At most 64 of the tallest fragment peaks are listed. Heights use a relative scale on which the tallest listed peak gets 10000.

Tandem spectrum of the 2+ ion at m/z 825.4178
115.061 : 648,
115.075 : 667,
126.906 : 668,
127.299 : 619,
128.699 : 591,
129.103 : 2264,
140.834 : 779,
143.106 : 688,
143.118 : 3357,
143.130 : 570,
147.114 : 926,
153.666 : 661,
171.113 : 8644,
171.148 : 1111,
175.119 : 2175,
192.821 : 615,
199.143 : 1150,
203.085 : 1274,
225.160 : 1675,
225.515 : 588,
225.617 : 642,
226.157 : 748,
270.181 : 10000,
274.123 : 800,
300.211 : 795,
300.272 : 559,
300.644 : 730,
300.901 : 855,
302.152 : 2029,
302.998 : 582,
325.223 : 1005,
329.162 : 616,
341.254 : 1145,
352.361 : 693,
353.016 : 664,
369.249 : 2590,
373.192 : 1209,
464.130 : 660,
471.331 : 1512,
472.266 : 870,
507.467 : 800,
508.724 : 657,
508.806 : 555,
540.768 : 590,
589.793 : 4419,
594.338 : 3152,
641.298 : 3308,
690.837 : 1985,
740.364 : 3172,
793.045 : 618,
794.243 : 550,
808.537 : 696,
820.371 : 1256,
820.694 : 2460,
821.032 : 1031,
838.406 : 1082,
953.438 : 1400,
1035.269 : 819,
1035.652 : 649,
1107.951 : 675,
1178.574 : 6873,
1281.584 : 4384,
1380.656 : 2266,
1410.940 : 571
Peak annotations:
a2+	143.118
b2+	171.113
VV-CO internal	171.148
y1+	175.119
VV internal	199.143
VC internal	203.085
PK internal	226.157
b3+	270.181
VVC internal	302.152
CPK internal	329.162
a4+	341.254
b4+	369.249
y9++	589.793
y4+	594.338
y10++	641.298
y11++	690.837
y12++	740.364
y6+	838.406
y7+	953.438
y9+	1178.574
y10+	1281.584
y11+	1380.656
Sequence: AVVVCPKDEDYKQR - 0.99
Mods: none; Chemical formula: C71H116N20O23S; Monoisotopic mass: 1648.8243 Da; Bonds covered: 8 of 13; Taxon: Homo sapiens; Stretches of unproven order: A1-V2, P6-K7, E9-D10, Y11-Q13

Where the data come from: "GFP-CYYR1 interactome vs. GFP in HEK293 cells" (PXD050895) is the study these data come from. The sample is from Homo sapiens. Protease: trypsin. Which instrument and fragmentation? Q Exactive HF-X and HCD.